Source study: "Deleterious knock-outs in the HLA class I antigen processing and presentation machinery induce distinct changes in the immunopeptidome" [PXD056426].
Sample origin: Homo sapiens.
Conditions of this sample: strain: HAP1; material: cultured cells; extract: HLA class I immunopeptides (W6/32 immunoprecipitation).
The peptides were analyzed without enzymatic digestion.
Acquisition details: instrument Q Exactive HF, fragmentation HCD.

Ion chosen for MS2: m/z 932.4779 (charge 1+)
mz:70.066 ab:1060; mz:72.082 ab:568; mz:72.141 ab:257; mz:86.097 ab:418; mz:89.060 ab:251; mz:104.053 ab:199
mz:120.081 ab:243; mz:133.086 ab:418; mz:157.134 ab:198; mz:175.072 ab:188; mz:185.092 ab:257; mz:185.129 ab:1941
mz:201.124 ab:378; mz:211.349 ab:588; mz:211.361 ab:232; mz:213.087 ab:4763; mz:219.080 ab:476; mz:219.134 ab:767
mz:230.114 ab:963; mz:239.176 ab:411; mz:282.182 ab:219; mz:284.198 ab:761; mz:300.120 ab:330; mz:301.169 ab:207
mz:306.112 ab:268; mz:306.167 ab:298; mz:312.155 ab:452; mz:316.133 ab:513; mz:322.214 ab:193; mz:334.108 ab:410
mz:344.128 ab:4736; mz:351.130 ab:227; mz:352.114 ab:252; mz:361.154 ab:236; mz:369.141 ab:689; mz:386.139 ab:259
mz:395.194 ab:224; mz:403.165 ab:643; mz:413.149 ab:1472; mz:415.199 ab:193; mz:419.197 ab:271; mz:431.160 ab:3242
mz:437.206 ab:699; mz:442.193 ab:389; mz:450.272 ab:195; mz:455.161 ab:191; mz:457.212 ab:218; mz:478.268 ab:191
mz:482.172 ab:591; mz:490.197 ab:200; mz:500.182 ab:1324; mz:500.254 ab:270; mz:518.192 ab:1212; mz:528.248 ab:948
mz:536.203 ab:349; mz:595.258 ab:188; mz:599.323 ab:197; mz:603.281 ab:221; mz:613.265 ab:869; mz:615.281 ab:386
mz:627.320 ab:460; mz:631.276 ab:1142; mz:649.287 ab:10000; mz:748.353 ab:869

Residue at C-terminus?
Leucine or isoleucine [L/I].

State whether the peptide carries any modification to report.
No, there is none to report.

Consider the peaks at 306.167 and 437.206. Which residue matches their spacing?
Here the gap is 131.039, a match for methionine (M) with its residue mass of 131.040.

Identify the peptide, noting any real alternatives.
LAVPDMSSL, 99%

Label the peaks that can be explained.
70.066 [immonium P]; 72.082 [immonium V]; 86.097 [immonium L/I]; 104.053 [immonium M]; 157.134 [a2]; 185.129 [b2]; 201.124 [y2-H2O]; 219.134 [y2]; 284.198 [b3]; 306.112 [internal-MSS]; 306.167 [y3]; 312.155 [internal-VPD]; 334.108 [internal-DMS]; 344.128 [internal-PDM]; 419.197 [y4-H2O]; 431.160 [internal-PDMS]; 437.206 [y4]; 478.268 [b5-H2O]; 518.192 [internal-PDMSS]; 599.323 [a6]; 627.320 [b6]; 631.276 [y6-H2O]; 649.287 [y6]; 748.353 [y7]

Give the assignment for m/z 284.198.
That peak, m/z 284.198, is b3: the first 3 residues (LAV), charge 1+.

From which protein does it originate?
Importin subunit alpha-1 (KPNA2, P52292), residues 213 to 221.

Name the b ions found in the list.
b2, b3 and b6.